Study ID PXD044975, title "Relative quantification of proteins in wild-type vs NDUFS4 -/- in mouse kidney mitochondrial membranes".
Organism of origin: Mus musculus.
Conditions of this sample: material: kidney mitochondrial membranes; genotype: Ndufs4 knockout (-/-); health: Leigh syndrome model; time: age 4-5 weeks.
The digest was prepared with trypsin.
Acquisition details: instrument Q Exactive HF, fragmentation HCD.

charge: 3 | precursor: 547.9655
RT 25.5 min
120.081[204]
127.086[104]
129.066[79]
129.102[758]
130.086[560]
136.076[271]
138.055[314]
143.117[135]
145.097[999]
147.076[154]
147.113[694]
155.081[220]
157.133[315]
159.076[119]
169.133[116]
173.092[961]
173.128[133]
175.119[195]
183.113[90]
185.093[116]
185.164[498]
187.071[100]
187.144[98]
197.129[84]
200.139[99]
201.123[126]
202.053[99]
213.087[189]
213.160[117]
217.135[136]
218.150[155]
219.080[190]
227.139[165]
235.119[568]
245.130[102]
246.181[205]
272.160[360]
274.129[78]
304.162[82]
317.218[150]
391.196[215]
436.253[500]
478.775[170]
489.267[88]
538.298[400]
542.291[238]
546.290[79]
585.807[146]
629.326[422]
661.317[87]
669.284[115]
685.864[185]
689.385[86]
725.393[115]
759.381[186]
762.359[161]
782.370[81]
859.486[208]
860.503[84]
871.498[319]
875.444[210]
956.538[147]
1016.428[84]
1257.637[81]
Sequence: TAVISSPDPSRGEVVK
Chance of being right: 0.99
PTMs: none
Chemical formula: C70H120N20O25
Mass error: +0.8 ppm
Matched intensity: 56%
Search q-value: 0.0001
Protein: Acyl-coenzyme A synthetase ACSM2, mitochondrial (Acsm2, Q8K0L3)
Species: Mus musculus
Residues the ladder does not order: T1-A2, P7-D8, P9-E13
Annotated peaks: y(1)-H2O at 129.102; y(1)-NH3 at 130.086; a(2) at 145.097; y(1) at 147.113; b(2)-H2O at 155.081; GE-CO internal at 159.076; b(2) at 173.092; y(3)^2 at 173.128; IS-H2O internal at 183.113; SP internal at 185.093; VI-CO internal at 185.164; GE internal at 187.071; IS internal at 201.123; PD internal at 213.087; VI internal at 213.160; y(2) at 246.181; b(3) at 272.160; y(8)^2 at 436.253; y(10)^2 at 542.291; y(11)^2 at 585.807; y(12)^2 at 629.326; y(13)^2 at 685.864; y(8) at 871.498; y(12) at 1257.637